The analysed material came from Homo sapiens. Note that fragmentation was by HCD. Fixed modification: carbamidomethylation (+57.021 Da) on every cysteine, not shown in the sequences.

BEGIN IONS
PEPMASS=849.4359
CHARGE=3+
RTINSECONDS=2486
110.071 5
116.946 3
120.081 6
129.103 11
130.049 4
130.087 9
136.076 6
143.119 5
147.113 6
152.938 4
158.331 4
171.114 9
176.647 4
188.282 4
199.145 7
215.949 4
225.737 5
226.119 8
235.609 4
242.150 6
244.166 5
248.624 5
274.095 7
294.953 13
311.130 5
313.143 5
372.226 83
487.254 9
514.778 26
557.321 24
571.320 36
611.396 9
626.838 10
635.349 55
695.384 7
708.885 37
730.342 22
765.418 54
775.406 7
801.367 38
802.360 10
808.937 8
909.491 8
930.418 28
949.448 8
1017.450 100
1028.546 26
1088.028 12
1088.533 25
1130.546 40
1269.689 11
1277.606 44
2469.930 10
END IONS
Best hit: (carb)-IKNLVGSGSEIQFLSEAQDDPQK - almost certain
Mods: carbamylation on the N-terminus
Monoisotopic mass: 2545.2660 Da
Precursor mass error: +7.8 ppm
Cleavages seen: 12 of 22
From protein: UDP-glucuronic acid decarboxylase 1 (UXS1, Q8NBZ7)
Position in protein: 338-360
Order not fixed by the main ion series: I1-V5, G6-E10, Q18-D19, P21-Q22
Assigned peaks:
147.113,y1
372.226,y3
487.254,y4
730.342,y6
801.367,y7
930.418,y8
1017.450,y9
1130.546,y10
1277.606,y11
611.396,b5
1028.546,b10
514.778,b10++
571.320,b11++
1269.689,b12
635.349,b12++
708.885,b13++
765.418,b14++
808.937,b15++
1088.028,b20++
130.087,y1-NH3
626.838,b12-NH3++
129.103,a1
226.119,PQ internal
242.150,IQ internal
120.081,imm F
1088.533,b20++ M+1